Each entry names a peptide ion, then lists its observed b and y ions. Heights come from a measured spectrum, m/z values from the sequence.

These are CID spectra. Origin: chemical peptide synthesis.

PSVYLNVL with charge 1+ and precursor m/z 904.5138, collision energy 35
447.224 5 b4
560.308 12 b5
621.361 4 y5
674.351 18 b6
720.429 2 y6
773.419 100 b7

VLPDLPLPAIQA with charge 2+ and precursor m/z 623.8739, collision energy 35
218.114 6 y2
310.213 2 b3
331.198 4 y3
425.239 5 b4
499.287 77 y5
538.324 32 b5
635.376 3 b6
709.424 35 y7
748.460 100 b7
822.508 2 y8
845.513 2 b8
916.550 33 b9
937.535 2 y9
1029.634 40 b10

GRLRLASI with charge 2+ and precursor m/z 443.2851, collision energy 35
132.102 17 y1
214.130 8 b2
219.134 50 y2
242.161 17 b4++
334.222 25 b6++
377.738 100 b7++
403.255 8 y4
414.774 25 y7++
559.356 17 y5
667.436 33 b6
672.440 33 y6
754.468 92 b7

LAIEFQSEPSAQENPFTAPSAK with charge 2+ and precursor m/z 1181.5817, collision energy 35
402.235 12 y4
473.272 6 y5
574.324 5 b5
702.382 3 b6
787.378 4 y15++
789.414 4 b7
818.441 17 y8
918.457 16 b8
932.484 9 y9
968.458 5 y18++
1015.509 1 b9
1032.979 2 y19++
1061.526 7 y10
1102.542 2 b10
1125.040 1 y21++
1189.585 2 y11
1260.622 5 y12
1301.637 3 b12
1347.654 3 y13
1430.680 4 b13
1444.707 100 y14
1544.723 9 b14
1573.749 10 y15
1660.781 14 y16
1788.840 5 y17
1889.892 6 b17
1960.929 13 b18

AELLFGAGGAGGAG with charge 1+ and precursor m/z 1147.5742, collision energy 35
446.199 2 y7
517.237 6 y8
574.258 21 y9
631.345 2 b6
702.382 13 b7
721.326 19 y10
759.404 10 b8
816.425 12 b9
834.410 13 y11
887.462 51 b10
944.484 23 b11
947.495 9 y12
1001.505 27 b12
1072.542 100 b13
1076.537 3 y13